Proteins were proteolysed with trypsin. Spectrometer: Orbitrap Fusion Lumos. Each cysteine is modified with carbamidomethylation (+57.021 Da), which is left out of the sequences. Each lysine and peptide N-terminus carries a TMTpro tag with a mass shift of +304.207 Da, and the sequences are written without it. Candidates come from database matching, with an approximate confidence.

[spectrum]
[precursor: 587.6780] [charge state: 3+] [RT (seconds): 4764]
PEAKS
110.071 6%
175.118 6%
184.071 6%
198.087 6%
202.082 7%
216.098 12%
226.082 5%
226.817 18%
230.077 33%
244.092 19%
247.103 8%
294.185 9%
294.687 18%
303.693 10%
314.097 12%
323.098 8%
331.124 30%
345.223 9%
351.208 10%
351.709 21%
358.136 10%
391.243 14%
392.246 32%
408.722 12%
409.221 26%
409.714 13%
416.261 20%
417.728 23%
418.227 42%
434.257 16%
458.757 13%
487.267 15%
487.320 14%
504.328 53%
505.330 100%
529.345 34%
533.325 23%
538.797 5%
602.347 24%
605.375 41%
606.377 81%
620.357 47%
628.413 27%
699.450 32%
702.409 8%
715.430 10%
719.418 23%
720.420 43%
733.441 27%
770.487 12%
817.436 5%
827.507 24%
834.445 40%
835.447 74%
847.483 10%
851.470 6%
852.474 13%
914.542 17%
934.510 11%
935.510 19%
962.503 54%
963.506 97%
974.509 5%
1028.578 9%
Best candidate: EVSLNSGAAVLAGLR
Reliability: almost certain, 99%
PTMs: only the fixed ones | Calculated monoisotopic mass: 1760.0117 Da | Precursor mass error: +0.3 ppm | Intensity explained: 32% | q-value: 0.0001 | Residues whose order the peaks leave open: G13-L14
Fragment assignments:
175.118,y1
345.223,y3
416.261,y4
529.345,y5
628.413,y6
699.450,y7
770.487,y8
827.507,y9
914.542,y10
1028.578,y11
434.257,b1
533.325,b2
620.357,b3
733.441,b4
847.483,b5
934.510,b6
602.347,b3-18
715.430,b4-18
974.509,b7-17
505.330,a2
198.087,int(SGA-18)
216.098,int(SGA)